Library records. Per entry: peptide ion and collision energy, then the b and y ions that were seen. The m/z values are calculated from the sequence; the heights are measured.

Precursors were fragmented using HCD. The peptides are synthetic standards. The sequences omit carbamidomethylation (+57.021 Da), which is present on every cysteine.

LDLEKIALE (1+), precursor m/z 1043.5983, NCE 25
229.118 1 b2
342.202 6 b3
471.245 24 b4
573.361 13 y5
599.340 24 b5
702.403 4 y6
712.424 88 b6
783.461 74 b7
815.487 11 y7
896.545 100 b8

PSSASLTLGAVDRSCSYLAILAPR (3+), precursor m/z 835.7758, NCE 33
175.119 22 y1
185.092 38 b2
272.124 21 b3
272.172 9 y2
343.161 19 b4
343.209 10 y3
430.193 11 b5
456.293 9 y4
543.277 6 b6
569.377 7 y5
640.414 6 y6
703.882 38 y12++
810.930 13 y14++
814.430 7 b9
846.448 15 y15++
874.959 85 y16++
931.501 61 y17++
982.025 100 y18++
1038.567 66 y19++
1082.083 55 y20++
1117.602 36 y21++
1161.118 55 y22++
1204.634 31 y23++

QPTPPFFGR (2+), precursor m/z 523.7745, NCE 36
175.119 12 y1
226.119 3 b2
232.140 13 y2
312.169 25 y5++
327.166 2 b3
360.695 58 y6++
379.209 19 y3
526.277 18 y4
623.330 100 y5
720.383 67 y6
821.430 46 y7
918.483 2 y8

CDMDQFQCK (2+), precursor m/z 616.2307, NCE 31
147.113 55 y1
276.065 100 b2
307.143 85 y2
522.132 15 b4
582.270 37 y4
710.329 18 y5
825.356 58 y6
956.396 63 y7
1071.423 16 y8

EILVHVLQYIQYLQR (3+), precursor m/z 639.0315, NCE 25
175.119 6 y1
243.134 3 b2
290.166 4 y4++
303.178 10 y2
354.195 6 y5++
356.218 1 b3
410.737 6 y6++
416.262 16 y3
466.782 11 b8++
492.269 3 y7++
548.313 22 b9++
556.298 1 y8++
579.325 46 y4
592.345 1 b5
604.856 5 b10++
668.885 5 b11++
691.414 3 b6
707.383 100 y5
730.904 3 y11++
750.417 4 b12++
780.438 4 y12++
804.498 7 b7
820.468 18 y6
836.980 26 y13++
893.522 1 y14++
932.556 22 b8
983.531 16 y7
1095.620 30 b9
1111.589 3 y8
1208.704 7 b10
1224.674 2 y9
1336.762 2 b11

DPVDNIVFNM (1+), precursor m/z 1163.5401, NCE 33
213.087 18 b2
264.101 7 y2
312.155 68 b3
411.170 3 y3
427.182 45 b4
510.238 1 y4
541.225 100 b5
654.309 86 b6
753.378 17 b7
900.446 3 b8

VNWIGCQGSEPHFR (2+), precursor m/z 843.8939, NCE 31
175.119 23 y1
214.119 29 b2
322.187 7 y2
400.198 23 b3
459.246 13 y3
513.282 5 b4
556.299 33 y4
559.246 5 y9++
587.757 3 y10++
644.299 7 y11++
685.342 6 y5
737.338 7 y12++
829.395 25 y7
957.454 14 y8
1117.484 15 y9
1174.506 100 y10
1228.542 4 b11
1287.590 25 y11
1473.669 9 y12

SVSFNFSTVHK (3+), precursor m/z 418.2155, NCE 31
147.113 22 y1
187.108 54 b2
274.140 5 b3
284.172 100 y2
286.164 2 y5++
359.698 5 y6++
383.240 17 y3
416.719 10 y7++
484.288 34 y4
490.253 7 y8++
533.769 11 y9++
535.251 2 b5
571.320 94 y5
718.388 64 y6
832.431 85 y7
979.500 3 y8

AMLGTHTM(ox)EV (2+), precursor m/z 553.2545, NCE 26
118.086 12 y1
203.085 67 b2
316.169 7 b3
452.216 21 y8++
494.715 6 b9++
495.212 5 y4
517.736 11 y9++
632.271 4 y5
733.319 8 y6
790.340 70 y7
859.380 14 b8
903.424 100 y8
988.423 14 b9

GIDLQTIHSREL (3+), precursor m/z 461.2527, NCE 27
132.102 2 y1
171.113 15 b2
286.140 5 b3
321.172 3 y5++
377.714 1 y6++
399.224 1 b4
417.246 2 y3
428.238 5 y7++
483.256 9 b9++
492.267 13 y8++
504.278 10 y4
527.282 1 b5
548.809 17 y9++
606.323 100 y10++
641.337 22 y5
662.865 1 y11++
754.421 7 y6
855.468 13 y7
965.505 1 b9
983.527 4 y8

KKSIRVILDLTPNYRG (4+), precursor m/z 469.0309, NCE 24
129.102 4 b2++
232.140 1 y2
257.197 1 b2
303.653 66 y5++
351.897 1 b9+++
354.177 3 y6++
389.592 1 b10+++
395.204 4 y3
413.287 1 b7++
423.275 7 b11+++
469.829 2 b8++
509.247 11 y4
527.343 41 b9++
583.885 100 b10++
606.299 79 y5
613.414 1 b5
634.408 36 b11++
707.347 1 y6
1053.678 1 b9

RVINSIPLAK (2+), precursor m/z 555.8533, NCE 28
147.113 100 y1
218.150 20 y2
342.214 3 b6++
390.740 9 b7++
428.287 29 y4
483.304 3 b4
570.336 10 b5
683.420 50 b6
893.557 17 b8
964.594 56 b9